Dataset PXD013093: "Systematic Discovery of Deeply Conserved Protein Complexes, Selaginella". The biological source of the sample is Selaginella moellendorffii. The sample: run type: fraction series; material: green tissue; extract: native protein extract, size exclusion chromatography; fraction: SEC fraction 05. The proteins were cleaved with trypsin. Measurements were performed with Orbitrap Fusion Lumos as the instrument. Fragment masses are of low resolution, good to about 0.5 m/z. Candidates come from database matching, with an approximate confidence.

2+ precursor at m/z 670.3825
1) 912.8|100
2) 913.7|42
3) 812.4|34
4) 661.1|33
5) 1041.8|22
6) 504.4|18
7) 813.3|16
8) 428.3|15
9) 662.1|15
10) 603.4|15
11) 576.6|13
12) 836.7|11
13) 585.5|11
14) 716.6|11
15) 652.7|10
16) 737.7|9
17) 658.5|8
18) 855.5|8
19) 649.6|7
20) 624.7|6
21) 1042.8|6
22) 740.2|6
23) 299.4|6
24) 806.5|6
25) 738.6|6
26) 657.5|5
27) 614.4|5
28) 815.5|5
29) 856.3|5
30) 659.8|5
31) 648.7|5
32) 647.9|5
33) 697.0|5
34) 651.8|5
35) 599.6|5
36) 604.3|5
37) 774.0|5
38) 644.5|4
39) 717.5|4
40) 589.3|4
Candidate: LGQEPVIVTLDR
Match confidence: confident
Modifications: none
Calculated monoisotopic mass: 1338.7507 Da
Precursor error: -0.2 ppm
Explained intensity: 66%
Bond coverage: 5 of 11
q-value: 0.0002
Observed mass: 1338.750 Da
Fragment assignments: y(4) (504.4), y(5) (603.4), y(6) (716.6), y(8) (912.8), y(9) (1041.8), b(3) (299.4), b(4) (428.3), b(6) (624.7), b(7) (737.7), b(8) (836.7), y(10)-H2O++ (576.6), y(5)-H2O or y(10)++ (585.5), prec-H2O++ (661.1), y(5) iso1 (604.3), y(6) iso1 (717.5), b(7) iso1 (738.6), y(8) iso1 (913.7), y(9) iso1 (1042.8)